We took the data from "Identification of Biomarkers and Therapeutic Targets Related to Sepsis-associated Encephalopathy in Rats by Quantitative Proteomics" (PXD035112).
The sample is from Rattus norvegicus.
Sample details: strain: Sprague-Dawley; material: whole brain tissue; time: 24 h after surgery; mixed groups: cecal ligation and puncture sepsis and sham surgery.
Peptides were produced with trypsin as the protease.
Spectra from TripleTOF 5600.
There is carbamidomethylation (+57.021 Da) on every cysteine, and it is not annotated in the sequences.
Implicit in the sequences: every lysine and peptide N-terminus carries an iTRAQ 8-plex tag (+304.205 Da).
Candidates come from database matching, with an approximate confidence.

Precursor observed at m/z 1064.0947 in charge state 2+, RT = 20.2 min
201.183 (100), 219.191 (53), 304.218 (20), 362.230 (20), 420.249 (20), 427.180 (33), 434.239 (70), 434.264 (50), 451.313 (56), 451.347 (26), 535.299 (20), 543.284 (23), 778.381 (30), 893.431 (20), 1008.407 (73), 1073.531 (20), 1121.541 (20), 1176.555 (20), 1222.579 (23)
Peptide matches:
1. ETENDDLTNVIQK, probability 99%
Elemental formula: C76[13C]14H151N23[15N]2O33
Monoisotopic mass: 2126.1317 Da
Error: +20.3 ppm
Share of listed intensity explained: 32%
Backbone bonds with an ion: 7 of 12
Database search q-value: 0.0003
Measured neutral mass: 2126.175 Da
Order not fixed by the main ion series: E3-N4, D6-L7, N9-Q12
Matched peaks:
434.264 → b(1)
451.313 → y(1)
535.299 → b(2)
778.381 → b(4)
893.431 → b(5)
1121.541 → b(7)
1222.579 → b(8)